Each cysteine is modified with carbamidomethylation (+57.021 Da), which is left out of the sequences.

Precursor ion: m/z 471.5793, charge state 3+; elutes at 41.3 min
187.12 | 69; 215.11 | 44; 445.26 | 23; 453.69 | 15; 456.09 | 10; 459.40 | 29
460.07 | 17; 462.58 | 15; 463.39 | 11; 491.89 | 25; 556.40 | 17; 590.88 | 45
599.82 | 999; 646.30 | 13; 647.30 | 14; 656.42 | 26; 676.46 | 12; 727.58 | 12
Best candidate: TLSEAEQDTFK(+8)K(+8)
P(correct): 90%
Modified residues: a heavy SILAC label on K11 and a heavy SILAC label on K12; Calculated monoisotopic mass: 1411.7166 Da; Intensity explained: 86%; Cleavages seen: 3 of 11; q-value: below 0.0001; Protein: ribonucleoside-diphosphate reductase (nrdF, A0A0H3K6R4); Location: 41-52; Species: Staphylococcus aureus; Measured neutral mass: 1411.716 Da
Annotation:
491.89: y(8)^2
599.82: y(10)^2
656.42: y(11)^2
215.11: b(2)
590.88: y(10)-H2O^2
187.12: a(2)

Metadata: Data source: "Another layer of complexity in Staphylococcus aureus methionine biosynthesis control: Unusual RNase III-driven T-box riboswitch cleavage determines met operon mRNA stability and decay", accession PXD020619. Sample organism: Staphylococcus aureus subsp. aureus str. Newman. The enzyme used for digestion was trypsin. Frag. method: CID. Fragment masses are of low resolution, good to about 0.5 m/z.